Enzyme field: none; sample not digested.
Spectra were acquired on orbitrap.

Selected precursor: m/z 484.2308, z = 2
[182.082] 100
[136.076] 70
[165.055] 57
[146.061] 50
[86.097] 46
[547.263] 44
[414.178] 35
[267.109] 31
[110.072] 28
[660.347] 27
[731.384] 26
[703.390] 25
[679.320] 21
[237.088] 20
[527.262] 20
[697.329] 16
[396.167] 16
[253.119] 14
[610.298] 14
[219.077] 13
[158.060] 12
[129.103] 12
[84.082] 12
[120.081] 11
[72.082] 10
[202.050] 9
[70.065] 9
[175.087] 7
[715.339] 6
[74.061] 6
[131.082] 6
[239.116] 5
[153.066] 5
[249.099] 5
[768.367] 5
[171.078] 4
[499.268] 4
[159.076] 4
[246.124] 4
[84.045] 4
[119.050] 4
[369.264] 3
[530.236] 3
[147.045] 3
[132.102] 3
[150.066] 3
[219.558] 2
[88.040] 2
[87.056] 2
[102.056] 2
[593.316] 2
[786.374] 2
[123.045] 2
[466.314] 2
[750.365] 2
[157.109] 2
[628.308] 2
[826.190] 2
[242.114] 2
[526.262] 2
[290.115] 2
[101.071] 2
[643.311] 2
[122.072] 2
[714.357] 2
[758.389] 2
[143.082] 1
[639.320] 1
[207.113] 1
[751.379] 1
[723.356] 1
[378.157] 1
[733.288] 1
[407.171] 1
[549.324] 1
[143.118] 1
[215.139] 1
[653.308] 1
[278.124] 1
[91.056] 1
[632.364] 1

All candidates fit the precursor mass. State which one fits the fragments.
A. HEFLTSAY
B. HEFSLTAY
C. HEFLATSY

It is A, HEFLTSAY. In terms of matched b and y ions, the counts are 8 for A, 6 for B and 5 for C.

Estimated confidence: almost certain, 99%
Marked peaks: immonium T at 74.061, immonium E-H2O at 84.045, immonium L/I at 86.097, immonium E at 102.056, immonium H at 110.072, immonium F at 120.081, internal SA-CO at 131.082, immonium Y at 136.076, internal SA at 159.076, y1 at 182.082, internal LT at 215.139, a2 at 239.116, b2-H2O at 249.099, y2 at 253.119, b2 at 267.109, b3-H2O at 396.167, b3 at 414.178, a4 at 499.268, b4 at 527.262, b5-H2O at 610.298, b5 at 628.308, b6-H2O at 697.329, b6 at 715.339, a7 at 758.389, b7-H2O at 768.367, b7 at 786.374